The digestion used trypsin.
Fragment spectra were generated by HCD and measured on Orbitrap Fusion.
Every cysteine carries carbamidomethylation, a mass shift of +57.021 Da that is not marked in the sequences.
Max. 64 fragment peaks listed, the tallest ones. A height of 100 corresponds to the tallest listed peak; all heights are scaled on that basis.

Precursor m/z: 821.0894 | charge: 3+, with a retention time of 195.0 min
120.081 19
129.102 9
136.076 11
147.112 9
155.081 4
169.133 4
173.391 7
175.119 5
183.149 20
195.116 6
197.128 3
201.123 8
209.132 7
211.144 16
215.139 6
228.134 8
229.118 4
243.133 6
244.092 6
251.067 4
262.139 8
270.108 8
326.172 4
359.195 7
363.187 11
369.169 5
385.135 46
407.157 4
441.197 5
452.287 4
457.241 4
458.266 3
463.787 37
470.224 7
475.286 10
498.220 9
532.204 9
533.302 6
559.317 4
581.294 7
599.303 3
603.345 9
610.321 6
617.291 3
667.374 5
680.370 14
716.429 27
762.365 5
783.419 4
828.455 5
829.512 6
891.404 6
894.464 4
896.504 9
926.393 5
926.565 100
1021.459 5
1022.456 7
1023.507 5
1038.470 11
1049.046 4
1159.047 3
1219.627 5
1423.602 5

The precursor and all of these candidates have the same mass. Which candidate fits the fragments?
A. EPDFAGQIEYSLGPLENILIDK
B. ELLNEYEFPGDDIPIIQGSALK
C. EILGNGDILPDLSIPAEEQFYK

ELLNEYEFPGDDIPIIQGSALK, candidate B. The b and y ions that match come to 2 for A, 12 for B and 3 for C.

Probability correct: 0.99
Peak assignments: imm F at 120.081, y1-H2O at 129.102, imm Y at 136.076, y1 at 147.112, internal PG at 155.081, internal IP-CO at 183.149, y4-NH3++ at 201.123, internal IP at 211.144, a2 at 215.139, internal LN at 228.134, internal DI at 229.118, b2 at 243.133, internal NE at 244.092, internal PGD at 270.108, internal DIP at 326.172, internal PGDD at 385.135, internal NEY at 407.157, internal DDIP at 441.197, internal PIIQ at 452.287, y9++ at 463.787, y5 at 475.286, internal PGDDI at 498.220, b5-H2O at 581.294, b5 at 599.303, y6 at 603.345, y7 at 716.429, b6 at 762.365, y8 at 829.512, b7 at 891.404, y9 at 926.565, b8-NH3 at 1021.459, b8 at 1038.470